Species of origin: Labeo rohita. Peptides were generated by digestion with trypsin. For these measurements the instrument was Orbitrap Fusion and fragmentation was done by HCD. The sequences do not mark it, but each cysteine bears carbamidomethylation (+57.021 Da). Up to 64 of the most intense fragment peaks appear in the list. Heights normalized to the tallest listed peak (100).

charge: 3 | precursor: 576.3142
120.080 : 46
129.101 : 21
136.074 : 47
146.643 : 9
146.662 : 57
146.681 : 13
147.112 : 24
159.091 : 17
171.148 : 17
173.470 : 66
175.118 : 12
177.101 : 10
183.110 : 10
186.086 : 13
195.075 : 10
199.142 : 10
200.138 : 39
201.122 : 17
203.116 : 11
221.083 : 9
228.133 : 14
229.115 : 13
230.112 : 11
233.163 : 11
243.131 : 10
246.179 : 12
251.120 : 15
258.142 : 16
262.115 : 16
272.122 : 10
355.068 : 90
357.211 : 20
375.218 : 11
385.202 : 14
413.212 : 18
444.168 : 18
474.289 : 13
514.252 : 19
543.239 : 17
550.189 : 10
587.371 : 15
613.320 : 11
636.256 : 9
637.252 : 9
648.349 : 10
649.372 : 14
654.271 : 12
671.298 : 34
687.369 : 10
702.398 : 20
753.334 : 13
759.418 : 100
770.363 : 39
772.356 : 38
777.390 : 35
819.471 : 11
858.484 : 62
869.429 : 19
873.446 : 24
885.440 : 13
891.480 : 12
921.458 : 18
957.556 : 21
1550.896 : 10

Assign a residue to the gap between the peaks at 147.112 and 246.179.
With a residue mass of 99.068, valine (V) matches the gap of 99.067.

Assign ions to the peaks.
147.11 → y1 +K
246.18 → y2 +V
375.22 → y3 +E
474.29 → y4 +V
587.37 → y5 +L
702.40 → y6 +D
759.42 → y7 +G
858.48 → y8 +V
957.56 → y9 +V
228.13 → b2 +NI
413.21 → b4 +NA
671.30 → b6 +EE
770.36 → b7 +V
869.43 → b8 +V
129.10 → y1-H2O
357.21 → y3-H2O
654.27 → b6-NH3
753.33 → b7-NH3
200.14 → a2
272.12 → VGD internal
385.20 → VGDL internal
444.17 → NAEE internal

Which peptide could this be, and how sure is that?
NINAEEVVVGDLVEVK
Assignment confidence: very strong, 99%

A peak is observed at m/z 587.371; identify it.
The ion y5 accounts for m/z 587.371: the last 5 residues (LVEVK), charge 1+.

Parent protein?
Sodium/potassium-transporting ATPase subunit alpha-1 (H4Q32_005616, A0ABQ8N170), residues 1333 to 1348; it is shared, with other genes numbering 1.